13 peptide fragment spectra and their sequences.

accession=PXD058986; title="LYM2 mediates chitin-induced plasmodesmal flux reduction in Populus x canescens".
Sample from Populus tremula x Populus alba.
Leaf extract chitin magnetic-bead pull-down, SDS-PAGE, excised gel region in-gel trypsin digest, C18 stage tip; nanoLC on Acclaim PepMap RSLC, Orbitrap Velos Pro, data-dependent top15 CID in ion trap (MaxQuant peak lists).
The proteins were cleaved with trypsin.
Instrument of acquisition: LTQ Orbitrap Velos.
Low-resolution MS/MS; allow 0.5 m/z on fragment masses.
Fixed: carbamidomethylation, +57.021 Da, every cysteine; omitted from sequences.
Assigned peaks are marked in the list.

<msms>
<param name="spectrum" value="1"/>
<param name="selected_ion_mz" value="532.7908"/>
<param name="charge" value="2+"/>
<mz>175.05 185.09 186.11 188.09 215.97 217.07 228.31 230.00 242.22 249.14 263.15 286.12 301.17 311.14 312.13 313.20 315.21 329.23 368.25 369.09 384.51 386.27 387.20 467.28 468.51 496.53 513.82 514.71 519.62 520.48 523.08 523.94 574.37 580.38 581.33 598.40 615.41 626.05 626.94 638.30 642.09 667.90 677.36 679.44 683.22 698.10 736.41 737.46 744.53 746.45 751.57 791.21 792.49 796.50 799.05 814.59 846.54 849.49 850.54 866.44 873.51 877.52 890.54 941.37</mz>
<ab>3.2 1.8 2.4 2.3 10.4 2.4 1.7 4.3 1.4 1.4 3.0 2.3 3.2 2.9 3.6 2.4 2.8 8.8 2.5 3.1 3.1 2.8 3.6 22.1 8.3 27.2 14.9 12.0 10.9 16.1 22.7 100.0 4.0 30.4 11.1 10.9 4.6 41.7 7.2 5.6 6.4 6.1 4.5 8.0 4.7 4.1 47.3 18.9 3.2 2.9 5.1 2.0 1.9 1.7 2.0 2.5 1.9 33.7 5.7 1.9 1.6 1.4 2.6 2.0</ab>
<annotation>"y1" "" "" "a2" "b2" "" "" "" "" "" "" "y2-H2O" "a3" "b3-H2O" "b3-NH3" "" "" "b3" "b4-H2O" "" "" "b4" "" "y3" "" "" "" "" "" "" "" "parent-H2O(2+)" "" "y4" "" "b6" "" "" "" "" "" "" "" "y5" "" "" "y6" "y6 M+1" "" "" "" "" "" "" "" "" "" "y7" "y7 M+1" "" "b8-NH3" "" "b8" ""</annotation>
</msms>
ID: NTLGVIYER
Reliability: almost certain
Calculated monoisotopic mass: 1063.5662 Da
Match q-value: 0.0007
Neutral mass: 1063.567 Da
Order not shown by the fragments: N1-T2, Y7-E8

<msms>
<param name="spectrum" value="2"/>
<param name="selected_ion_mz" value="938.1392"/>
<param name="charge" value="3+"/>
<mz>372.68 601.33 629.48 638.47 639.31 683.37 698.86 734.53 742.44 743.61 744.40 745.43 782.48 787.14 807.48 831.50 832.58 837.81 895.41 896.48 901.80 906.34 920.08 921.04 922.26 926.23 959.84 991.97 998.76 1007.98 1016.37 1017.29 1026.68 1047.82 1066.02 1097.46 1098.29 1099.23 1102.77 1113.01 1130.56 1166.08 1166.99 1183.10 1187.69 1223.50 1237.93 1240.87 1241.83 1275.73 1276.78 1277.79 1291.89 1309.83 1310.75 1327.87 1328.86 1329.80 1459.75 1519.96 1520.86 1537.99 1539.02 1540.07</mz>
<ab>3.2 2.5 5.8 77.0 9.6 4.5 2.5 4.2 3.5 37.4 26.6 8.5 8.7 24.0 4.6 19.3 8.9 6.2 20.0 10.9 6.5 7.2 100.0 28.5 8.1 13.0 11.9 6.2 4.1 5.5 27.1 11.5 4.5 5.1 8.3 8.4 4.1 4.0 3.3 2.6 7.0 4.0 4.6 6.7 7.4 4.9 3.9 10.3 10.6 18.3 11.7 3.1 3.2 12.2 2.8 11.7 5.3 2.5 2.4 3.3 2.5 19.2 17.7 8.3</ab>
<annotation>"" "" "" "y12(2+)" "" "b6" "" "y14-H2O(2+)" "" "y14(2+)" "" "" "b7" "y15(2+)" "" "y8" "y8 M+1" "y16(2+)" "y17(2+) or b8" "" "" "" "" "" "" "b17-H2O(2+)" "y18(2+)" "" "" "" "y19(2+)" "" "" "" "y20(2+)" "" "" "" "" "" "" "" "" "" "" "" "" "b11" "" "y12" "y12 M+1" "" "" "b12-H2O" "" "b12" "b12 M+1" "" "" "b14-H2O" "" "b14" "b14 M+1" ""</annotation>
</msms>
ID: NVQVLEVIEDTSPIPSM[+15.9949]LSPQDTAGR
Reliability: highly likely
Calculated monoisotopic mass: 2811.3960 Da
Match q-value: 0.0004
Neutral mass: 2811.396 Da
Order not shown by the fragments: N1-E6, E9-D10, P13-I14, P15-L18, S19-R26

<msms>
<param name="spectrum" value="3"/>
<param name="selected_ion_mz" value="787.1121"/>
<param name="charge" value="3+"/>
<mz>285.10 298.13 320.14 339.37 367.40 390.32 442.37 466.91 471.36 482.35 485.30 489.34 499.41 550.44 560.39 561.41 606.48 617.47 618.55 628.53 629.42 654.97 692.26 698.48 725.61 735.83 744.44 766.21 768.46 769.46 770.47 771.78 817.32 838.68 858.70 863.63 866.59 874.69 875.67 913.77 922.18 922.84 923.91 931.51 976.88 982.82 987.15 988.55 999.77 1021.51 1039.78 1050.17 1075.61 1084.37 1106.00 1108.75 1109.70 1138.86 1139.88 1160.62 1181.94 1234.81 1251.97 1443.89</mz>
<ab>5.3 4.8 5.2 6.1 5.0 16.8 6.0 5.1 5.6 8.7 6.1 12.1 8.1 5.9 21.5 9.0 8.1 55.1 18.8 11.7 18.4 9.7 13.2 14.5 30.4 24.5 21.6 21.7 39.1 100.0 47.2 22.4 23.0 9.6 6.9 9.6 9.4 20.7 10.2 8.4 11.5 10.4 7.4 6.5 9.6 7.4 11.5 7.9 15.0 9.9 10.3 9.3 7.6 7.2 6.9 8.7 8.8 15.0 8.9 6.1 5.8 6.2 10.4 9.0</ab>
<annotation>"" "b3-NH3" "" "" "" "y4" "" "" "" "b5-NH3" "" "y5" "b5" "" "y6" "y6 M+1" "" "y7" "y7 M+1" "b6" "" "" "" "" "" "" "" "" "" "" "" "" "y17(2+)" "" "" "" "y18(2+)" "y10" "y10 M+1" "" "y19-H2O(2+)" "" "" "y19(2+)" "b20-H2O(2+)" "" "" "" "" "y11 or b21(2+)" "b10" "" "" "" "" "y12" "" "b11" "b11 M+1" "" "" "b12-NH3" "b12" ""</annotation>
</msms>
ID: SLNALEVALQVISFGSIGAVAATK
Reliability: almost certain
Calculated monoisotopic mass: 2358.3159 Da
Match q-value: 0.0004
Neutral mass: 2358.314 Da
Order not shown by the fragments: S1-L5, A8-Q10, S13-F14, G15-I17, A21-K24

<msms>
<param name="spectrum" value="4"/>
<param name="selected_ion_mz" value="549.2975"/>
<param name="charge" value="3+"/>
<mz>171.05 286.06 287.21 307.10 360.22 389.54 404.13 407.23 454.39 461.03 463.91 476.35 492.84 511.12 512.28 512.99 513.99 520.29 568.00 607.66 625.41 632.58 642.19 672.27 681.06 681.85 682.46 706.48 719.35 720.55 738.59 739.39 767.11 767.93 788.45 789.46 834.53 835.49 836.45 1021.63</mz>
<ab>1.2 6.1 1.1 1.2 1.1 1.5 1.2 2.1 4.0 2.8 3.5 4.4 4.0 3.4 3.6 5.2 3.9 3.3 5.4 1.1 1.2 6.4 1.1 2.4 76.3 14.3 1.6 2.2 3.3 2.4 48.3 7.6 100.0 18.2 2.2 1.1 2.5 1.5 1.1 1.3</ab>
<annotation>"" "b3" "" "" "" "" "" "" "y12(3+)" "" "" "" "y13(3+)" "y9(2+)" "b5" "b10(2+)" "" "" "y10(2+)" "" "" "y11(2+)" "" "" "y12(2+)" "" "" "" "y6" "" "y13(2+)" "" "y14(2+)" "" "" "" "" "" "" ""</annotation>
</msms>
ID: IGDPEISSKPVQFTK
Reliability: almost certain
Calculated monoisotopic mass: 1644.8723 Da
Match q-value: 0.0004
Neutral mass: 1644.871 Da
Order not shown by the fragments: S7-K9, V11-K15

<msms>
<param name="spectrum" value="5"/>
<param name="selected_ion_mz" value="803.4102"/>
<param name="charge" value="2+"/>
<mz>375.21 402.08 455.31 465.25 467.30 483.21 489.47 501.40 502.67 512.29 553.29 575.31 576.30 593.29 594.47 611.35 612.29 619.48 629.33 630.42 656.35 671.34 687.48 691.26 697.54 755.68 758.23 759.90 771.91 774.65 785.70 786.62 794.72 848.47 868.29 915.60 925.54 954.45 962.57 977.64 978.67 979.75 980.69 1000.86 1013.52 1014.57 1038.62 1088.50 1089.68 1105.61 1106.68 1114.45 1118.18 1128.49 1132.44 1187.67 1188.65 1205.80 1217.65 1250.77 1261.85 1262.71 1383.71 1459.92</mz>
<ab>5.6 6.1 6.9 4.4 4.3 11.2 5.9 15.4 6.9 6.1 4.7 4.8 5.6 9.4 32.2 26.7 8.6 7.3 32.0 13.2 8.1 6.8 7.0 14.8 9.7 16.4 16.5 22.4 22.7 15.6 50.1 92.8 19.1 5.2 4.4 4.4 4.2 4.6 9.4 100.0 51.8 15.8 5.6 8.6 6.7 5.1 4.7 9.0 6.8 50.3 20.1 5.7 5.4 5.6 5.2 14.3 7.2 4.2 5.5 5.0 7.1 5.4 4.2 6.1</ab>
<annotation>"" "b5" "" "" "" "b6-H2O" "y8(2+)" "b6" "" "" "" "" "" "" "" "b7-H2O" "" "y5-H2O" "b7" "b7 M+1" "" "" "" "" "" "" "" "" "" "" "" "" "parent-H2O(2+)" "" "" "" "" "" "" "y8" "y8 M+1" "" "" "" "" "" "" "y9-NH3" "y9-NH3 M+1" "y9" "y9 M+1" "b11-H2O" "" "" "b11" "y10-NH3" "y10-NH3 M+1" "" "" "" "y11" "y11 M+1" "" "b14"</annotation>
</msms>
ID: ASGEGVQPQDYTLIK
Reliability: highly likely
Calculated monoisotopic mass: 1604.8046 Da
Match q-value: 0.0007
Neutral mass: 1604.806 Da
Order not shown by the fragments: A1-E4, P8-Y11, T12-I14

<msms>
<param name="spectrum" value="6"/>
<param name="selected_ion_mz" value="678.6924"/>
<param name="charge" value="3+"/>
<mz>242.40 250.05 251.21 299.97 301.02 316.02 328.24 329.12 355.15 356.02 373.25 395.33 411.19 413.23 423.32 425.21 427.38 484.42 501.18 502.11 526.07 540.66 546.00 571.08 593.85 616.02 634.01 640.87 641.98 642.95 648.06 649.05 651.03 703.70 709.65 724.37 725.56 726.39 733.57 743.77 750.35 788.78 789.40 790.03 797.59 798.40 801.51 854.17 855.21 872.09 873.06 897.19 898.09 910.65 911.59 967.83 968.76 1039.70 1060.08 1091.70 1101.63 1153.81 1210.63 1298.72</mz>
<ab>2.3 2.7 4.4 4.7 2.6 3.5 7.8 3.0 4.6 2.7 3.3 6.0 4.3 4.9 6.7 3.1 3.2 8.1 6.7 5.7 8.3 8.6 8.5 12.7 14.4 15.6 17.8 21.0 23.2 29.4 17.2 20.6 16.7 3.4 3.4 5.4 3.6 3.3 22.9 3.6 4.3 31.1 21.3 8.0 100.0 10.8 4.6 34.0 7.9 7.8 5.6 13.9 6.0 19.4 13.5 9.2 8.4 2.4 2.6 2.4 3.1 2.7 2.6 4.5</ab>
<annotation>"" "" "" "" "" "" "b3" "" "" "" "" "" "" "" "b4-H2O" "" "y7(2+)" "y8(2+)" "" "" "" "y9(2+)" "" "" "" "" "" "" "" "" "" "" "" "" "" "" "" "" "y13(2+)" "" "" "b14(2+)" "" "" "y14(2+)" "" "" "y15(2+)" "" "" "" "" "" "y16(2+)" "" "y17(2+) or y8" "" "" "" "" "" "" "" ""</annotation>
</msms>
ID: VDLIQENAAINQHEAIQK
Reliability: almost certain
Calculated monoisotopic mass: 2033.0542 Da
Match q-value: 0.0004
Neutral mass: 2033.055 Da
Order not shown by the fragments: V1-D2, E6-A9, Q12-E14, A15-K18

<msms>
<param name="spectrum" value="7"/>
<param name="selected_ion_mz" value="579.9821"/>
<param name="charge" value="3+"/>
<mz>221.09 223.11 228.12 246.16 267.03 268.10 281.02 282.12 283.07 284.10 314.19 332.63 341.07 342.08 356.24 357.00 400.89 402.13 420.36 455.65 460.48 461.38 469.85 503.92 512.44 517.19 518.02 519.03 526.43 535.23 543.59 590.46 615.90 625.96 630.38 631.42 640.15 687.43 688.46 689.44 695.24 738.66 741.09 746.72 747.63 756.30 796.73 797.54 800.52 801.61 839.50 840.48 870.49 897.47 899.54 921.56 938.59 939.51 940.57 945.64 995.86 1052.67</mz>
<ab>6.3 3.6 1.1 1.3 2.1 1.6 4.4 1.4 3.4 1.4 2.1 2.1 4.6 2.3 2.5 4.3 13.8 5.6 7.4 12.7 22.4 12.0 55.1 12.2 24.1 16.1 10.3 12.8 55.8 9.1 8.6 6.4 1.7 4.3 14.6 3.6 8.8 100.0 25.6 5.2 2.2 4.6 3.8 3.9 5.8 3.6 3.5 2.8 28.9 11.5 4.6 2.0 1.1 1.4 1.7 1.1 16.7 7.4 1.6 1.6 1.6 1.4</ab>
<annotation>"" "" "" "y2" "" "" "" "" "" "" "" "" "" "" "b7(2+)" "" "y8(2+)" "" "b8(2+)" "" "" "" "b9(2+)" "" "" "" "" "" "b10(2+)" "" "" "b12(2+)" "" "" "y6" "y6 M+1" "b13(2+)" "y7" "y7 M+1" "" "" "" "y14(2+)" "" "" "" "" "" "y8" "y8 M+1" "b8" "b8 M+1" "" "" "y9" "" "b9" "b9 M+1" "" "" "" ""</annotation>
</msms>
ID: GSIGHVCQVIGAVVDVK
Reliability: almost certain
Calculated monoisotopic mass: 1736.9243 Da
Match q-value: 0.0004
Neutral mass: 1736.924 Da
Order not shown by the fragments: G1-I3, G4-C7, V14-D15, V16-K17

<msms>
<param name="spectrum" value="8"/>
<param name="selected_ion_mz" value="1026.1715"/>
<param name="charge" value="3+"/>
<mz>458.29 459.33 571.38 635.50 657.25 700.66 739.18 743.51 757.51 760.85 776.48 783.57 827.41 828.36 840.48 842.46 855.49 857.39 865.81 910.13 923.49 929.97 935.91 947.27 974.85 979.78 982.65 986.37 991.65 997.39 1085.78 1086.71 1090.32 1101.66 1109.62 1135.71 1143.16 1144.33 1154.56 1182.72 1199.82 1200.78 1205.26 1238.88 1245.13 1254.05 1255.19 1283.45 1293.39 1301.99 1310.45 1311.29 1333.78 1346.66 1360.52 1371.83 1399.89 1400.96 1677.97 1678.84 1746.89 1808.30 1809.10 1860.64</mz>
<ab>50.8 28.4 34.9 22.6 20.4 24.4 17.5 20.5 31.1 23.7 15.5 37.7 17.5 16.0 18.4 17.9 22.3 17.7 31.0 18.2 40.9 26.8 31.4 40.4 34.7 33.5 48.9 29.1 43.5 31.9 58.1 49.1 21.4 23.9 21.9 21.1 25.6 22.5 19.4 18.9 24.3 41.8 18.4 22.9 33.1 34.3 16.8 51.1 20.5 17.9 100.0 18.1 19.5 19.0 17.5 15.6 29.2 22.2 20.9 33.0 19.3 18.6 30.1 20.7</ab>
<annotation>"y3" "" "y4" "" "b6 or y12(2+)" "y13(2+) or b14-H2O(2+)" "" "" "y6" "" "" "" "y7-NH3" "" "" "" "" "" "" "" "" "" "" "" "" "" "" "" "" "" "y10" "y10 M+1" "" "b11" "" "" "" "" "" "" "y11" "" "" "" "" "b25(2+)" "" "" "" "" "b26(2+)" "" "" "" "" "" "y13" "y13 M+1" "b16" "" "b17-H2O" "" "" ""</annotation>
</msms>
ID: QQLTGEGSNSVNSDFISINPGSSSVLPWR
Reliability: highly likely
Calculated monoisotopic mass: 3075.4898 Da
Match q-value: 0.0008
Neutral mass: 3075.493 Da
Order not shown by the fragments: Q1-V11, N12-I16, S17-I18, P20-S23, S24-V25, P27-R29

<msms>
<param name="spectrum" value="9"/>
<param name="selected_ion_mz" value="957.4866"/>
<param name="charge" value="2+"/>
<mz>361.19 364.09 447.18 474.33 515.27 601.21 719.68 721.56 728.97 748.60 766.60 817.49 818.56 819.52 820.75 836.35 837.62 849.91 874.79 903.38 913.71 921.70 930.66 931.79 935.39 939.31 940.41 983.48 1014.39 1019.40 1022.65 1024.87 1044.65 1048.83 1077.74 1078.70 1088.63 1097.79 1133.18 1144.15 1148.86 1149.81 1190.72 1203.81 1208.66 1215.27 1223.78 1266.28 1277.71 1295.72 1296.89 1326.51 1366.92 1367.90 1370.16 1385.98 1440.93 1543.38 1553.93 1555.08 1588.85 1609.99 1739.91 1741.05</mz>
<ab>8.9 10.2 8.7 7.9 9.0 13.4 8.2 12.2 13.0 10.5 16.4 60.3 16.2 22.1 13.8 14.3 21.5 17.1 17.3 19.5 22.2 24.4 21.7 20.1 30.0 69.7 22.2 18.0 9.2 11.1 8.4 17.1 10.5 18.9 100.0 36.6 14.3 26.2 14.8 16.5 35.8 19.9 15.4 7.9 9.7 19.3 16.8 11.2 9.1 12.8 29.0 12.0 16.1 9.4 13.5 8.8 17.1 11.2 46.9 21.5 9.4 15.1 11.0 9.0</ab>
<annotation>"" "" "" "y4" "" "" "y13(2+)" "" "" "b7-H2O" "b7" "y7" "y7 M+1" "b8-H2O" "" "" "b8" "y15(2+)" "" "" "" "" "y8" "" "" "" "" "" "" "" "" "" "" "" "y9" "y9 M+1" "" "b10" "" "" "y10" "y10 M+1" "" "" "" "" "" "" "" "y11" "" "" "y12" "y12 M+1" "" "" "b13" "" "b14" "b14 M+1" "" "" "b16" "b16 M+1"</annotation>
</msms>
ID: SEFLAAFAFLDDLLGER
Reliability: almost certain
Calculated monoisotopic mass: 1912.9571 Da
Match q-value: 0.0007
Neutral mass: 1912.959 Da
Order not shown by the fragments: S1-E2, F3-L4, D11-L13, G15-E16

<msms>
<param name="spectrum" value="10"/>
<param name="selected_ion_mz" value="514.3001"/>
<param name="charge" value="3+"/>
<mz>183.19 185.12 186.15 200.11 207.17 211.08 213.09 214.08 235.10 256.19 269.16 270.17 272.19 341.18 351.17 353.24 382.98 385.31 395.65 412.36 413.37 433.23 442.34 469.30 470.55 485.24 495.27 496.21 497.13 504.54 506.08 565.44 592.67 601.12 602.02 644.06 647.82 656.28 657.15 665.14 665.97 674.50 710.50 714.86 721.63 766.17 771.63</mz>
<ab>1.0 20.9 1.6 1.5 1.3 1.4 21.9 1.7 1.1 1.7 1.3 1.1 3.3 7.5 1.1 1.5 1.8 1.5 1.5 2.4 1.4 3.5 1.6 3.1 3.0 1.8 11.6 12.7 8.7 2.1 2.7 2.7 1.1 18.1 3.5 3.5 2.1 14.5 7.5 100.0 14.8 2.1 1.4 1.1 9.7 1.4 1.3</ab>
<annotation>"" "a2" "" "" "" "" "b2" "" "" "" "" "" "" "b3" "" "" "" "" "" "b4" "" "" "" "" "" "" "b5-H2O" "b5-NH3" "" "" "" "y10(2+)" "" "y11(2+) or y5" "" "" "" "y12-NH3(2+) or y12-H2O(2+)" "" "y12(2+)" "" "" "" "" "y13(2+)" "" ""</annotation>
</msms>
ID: VIQATLSNLLHGFK
Reliability: almost certain
Calculated monoisotopic mass: 1539.8773 Da
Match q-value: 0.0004
Neutral mass: 1539.878 Da
Order not shown by the fragments: T5-K14

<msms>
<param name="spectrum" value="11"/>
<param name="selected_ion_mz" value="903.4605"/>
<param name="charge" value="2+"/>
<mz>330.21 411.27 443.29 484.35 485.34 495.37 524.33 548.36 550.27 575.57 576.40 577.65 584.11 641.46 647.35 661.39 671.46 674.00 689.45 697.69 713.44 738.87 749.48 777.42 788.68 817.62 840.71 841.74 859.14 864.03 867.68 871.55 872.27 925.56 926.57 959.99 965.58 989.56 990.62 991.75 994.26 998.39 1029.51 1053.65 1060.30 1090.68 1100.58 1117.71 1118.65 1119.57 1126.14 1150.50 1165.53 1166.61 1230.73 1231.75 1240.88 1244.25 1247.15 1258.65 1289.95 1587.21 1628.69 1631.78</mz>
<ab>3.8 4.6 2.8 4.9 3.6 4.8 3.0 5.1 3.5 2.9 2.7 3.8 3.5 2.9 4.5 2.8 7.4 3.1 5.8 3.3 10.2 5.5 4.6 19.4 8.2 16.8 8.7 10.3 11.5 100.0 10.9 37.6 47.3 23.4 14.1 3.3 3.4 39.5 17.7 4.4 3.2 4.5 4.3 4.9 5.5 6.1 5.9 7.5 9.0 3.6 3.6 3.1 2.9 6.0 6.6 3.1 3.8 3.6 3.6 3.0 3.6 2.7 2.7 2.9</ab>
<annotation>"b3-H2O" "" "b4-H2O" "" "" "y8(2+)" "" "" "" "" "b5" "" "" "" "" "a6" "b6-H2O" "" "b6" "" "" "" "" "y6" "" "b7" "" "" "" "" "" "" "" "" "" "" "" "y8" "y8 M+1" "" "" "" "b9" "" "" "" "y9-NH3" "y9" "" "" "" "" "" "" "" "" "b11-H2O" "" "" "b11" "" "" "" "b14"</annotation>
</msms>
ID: FSILDIQPDTKPEM[+15.9949]R
Reliability: highly likely
Calculated monoisotopic mass: 1804.9029 Da
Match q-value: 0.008
Neutral mass: 1804.906 Da
Order not shown by the fragments: F1-D5, P8-D9, T10-K11, P12-M14

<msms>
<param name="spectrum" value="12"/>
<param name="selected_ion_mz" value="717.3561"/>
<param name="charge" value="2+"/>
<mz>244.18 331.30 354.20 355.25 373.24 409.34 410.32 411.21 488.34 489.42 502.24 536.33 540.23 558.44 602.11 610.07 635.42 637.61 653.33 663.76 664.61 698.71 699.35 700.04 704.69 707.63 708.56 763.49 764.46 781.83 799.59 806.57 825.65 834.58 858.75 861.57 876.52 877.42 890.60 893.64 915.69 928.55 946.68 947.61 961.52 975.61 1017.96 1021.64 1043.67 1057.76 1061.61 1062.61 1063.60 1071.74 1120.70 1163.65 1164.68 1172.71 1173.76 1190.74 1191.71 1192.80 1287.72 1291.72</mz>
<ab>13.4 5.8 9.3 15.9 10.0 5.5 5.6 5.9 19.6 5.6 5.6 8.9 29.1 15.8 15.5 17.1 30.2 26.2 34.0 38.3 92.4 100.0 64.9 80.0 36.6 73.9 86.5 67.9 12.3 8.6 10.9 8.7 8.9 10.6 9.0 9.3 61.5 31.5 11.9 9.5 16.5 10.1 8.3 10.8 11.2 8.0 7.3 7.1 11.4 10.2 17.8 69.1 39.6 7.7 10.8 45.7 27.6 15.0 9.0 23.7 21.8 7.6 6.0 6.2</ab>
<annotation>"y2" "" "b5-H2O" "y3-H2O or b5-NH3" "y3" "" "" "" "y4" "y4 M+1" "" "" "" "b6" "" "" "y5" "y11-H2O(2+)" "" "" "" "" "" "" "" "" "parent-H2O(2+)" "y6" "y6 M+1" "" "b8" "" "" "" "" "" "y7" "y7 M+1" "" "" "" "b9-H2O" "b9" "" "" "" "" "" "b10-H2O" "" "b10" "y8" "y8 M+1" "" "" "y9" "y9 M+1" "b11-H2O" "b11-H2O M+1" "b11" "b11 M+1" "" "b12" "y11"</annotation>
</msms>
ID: AAGATWIQFDEPK
Reliability: almost certain
Calculated monoisotopic mass: 1432.6987 Da
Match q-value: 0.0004
Neutral mass: 1432.698 Da
Order not shown by the fragments: G3-A4

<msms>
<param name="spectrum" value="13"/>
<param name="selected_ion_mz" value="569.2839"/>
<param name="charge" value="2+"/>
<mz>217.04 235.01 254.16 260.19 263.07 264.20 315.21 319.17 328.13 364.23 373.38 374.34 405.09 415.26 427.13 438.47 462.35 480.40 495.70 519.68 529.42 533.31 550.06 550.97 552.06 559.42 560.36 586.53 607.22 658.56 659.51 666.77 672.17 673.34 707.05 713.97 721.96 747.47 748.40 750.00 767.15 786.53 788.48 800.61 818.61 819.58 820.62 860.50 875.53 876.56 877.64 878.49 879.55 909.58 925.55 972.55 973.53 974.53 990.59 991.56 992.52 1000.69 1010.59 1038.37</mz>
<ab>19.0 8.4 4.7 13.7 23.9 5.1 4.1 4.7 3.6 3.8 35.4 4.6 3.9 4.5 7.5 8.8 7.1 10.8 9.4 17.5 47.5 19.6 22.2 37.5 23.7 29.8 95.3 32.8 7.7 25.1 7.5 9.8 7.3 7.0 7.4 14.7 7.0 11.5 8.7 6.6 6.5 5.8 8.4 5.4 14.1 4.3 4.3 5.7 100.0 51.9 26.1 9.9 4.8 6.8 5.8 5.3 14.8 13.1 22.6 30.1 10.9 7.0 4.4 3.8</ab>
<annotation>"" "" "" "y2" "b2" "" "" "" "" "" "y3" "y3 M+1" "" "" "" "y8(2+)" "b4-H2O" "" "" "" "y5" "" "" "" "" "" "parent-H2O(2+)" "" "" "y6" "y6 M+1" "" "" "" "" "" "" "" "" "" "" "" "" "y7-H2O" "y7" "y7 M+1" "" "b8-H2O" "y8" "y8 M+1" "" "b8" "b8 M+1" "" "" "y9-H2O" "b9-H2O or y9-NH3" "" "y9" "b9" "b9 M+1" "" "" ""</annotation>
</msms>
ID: FDGCEGVLIK
Reliability: almost certain
Calculated monoisotopic mass: 1136.5536 Da
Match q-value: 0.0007
Neutral mass: 1136.553 Da
Order not shown by the fragments: G6-V7